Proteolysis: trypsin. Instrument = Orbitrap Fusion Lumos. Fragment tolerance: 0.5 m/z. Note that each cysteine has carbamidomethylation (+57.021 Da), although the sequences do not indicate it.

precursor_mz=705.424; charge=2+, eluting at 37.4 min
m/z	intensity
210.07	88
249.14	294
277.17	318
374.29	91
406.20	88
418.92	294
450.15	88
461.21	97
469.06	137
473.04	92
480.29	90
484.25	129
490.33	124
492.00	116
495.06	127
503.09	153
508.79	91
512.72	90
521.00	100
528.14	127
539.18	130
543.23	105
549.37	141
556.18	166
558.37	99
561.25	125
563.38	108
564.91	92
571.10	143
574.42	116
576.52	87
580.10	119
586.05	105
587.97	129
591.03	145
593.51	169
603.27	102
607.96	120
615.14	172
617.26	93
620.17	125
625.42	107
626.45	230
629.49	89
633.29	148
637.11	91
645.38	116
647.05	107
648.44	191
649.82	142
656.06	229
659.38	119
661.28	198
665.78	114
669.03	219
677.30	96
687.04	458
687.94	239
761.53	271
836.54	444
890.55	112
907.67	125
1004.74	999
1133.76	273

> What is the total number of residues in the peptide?
A total of 13 residues.

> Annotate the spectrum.
249.14 a2
277.17 b2
406.20 b3
418.92 y8++
503.09 y10++ or b4
574.42 b5
626.45 y6
836.54 y8
890.55 y9-NH3
907.67 y9
1004.74 y10
1133.76 y11

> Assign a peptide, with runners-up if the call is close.
IYEPAPIAVVLPK
Estimated confidence: 0.99

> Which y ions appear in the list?
y6, y8, y9, y10 and y11.

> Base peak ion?
Peak at m/z 1004.74, assigned y10: the last 10 residues (PAPIAVVLPK), charge 1+.

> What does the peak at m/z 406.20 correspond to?
m/z 406.20 is labelled b3, which refers to the first 3 residues (IYE), charge 1+.